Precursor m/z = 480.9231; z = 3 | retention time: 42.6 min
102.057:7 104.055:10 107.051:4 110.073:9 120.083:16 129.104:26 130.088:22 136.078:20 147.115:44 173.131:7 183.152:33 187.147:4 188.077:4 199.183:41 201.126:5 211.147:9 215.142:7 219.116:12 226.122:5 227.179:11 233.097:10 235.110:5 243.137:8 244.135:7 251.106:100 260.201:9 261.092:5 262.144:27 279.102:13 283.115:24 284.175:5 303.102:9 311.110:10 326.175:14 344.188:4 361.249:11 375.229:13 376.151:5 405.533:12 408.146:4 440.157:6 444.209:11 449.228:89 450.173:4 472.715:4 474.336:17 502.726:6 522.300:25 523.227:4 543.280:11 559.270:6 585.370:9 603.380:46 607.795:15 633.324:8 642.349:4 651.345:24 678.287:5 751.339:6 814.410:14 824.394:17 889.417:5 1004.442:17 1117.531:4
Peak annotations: 110.07 is immonium H | 129.10 is y_1-H2O | 130.09 is y_1-NH3 | 147.12 is y_1 | 199.18 is a_2 | 227.18 is b_2 | 284.18 is y_2 | 326.18 is int PID | 405.53 is y_10+++ | 444.21 is y_3 | 502.73 is y_8++ | 543.28 is y_4 | 559.27 is y_9++ | 607.80 is y_10++ | 642.35 is y_5 | 889.42 is y_7 | 1004.44 is y_8 | 1117.53 is y_9
What it could be:
1. LLPIDSC[Carbamidomethyl]VVC[Carbamidomethyl]HK - 0.99
Mods: carbamidomethylation on C7 and carbamidomethylation on C10 | Molecular formula: C62H105N17O18S2 | Monoisotopic mass: 1439.7265 Da | Precursor error: +14.5 ppm | Intensity explained: 28% | Bond coverage: 9 of 11 | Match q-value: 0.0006 | Precursor neutral mass: 1439.747 Da | Order not fixed by the main ion series: S6-C7
Probably mixed in: M[Oxidation]YEFLDK [z=2] - 262.14 is y_2 | 311.11 is b_2 | 375.23 is y_3 | 440.16 is b_3 | 522.30 is y_4 | 651.35 is y_5 | 814.41 is y_6

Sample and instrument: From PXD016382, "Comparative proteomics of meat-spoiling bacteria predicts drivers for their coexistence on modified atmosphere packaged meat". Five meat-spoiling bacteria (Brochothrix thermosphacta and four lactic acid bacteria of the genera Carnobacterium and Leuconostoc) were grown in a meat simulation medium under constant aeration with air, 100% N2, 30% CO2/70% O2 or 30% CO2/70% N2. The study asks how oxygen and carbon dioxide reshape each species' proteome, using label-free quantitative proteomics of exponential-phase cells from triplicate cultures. For digestion, trypsin was used. Which instrument and fragmentation? Q Exactive HF-X and HCD.